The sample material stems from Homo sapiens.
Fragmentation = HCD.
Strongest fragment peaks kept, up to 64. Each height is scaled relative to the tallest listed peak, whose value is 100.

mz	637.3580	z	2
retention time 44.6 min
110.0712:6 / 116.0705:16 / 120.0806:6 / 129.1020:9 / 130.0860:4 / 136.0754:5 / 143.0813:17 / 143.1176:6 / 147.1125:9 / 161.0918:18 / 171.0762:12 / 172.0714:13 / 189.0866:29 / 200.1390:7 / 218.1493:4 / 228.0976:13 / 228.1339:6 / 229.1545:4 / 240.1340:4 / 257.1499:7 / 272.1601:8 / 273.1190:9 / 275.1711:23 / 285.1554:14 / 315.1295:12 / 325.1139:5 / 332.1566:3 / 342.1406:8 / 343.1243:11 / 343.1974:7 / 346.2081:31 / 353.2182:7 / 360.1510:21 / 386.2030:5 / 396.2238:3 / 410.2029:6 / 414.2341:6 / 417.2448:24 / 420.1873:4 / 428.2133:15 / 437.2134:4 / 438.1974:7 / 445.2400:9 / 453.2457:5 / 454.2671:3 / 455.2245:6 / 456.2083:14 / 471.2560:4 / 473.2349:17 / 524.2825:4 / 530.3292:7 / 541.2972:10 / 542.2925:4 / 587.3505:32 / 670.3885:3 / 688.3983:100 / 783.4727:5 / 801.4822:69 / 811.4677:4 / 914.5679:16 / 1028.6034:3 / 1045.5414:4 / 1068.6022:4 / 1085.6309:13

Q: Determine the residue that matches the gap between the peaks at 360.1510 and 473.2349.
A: A residue mass of 113.0841, that of leucine or isoleucine (L/I), matches the observed gap of 113.0839.

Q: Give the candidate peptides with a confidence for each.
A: STGNLITGLAAGAK
Posterior probability: 0.99

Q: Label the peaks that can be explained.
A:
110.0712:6 [?] / 116.0705:16 [?] / 120.0806:6 [?] / 129.1020:9 [y1-H2O] / 130.0860:4 [y1-NH3] / 136.0754:5 [?] / 143.0813:17 [int AA] / 143.1176:6 [?] / 147.1125:9 [y1] / 161.0918:18 [a2] / 171.0762:12 [b2-H2O] / 172.0714:13 [int GN] / 189.0866:29 [b2] / 200.1390:7 [y2-H2O] / 218.1493:4 [y2] / 228.0976:13 [b3-H2O] / 228.1339:6 [int NL] / 229.1545:4 [?] / 240.1340:4 [?] / 257.1499:7 [?] / 272.1601:8 [int ITG] / 273.1190:9 [int TGN] / 275.1711:23 [y3] / 285.1554:14 [int GNL] / 315.1295:12 [?] / 325.1139:5 [?] / 332.1566:3 [a4] / 342.1406:8 [b4-H2O] / 343.1243:11 [b4-NH3] / 343.1974:7 [int TGLA] / 346.2081:31 [y4] / 353.2182:7 [?] / 360.1510:21 [b4] / 386.2030:5 [int TGNL] / 396.2238:3 [?] / 410.2029:6 [?] / 414.2341:6 [?] / 417.2448:24 [y5] / 420.1873:4 [?] / 428.2133:15 [?] / 437.2134:4 [?] / 438.1974:7 [?] / 445.2400:9 [a5] / 453.2457:5 [?] / 454.2671:3 [?] / 455.2245:6 [b5-H2O] / 456.2083:14 [b5-NH3] / 471.2560:4 [?] / 473.2349:17 [b5] / 524.2825:4 [?] / 530.3292:7 [y6] / 541.2972:10 [?] / 542.2925:4 [?] / 587.3505:32 [y7] / 670.3885:3 [y8-H2O] / 688.3983:100 [y8] / 783.4727:5 [y9-H2O] / 801.4822:69 [y9] / 811.4677:4 [?] / 914.5679:16 [y10] / 1028.6034:3 [y11] / 1045.5414:4 [?] / 1068.6022:4 [y12-NH3] / 1085.6309:13 [y12]

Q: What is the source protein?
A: Carbamoyl-phosphate synthase [ammonia], mitochondrial (CPS1, P31327), residues 294 to 307.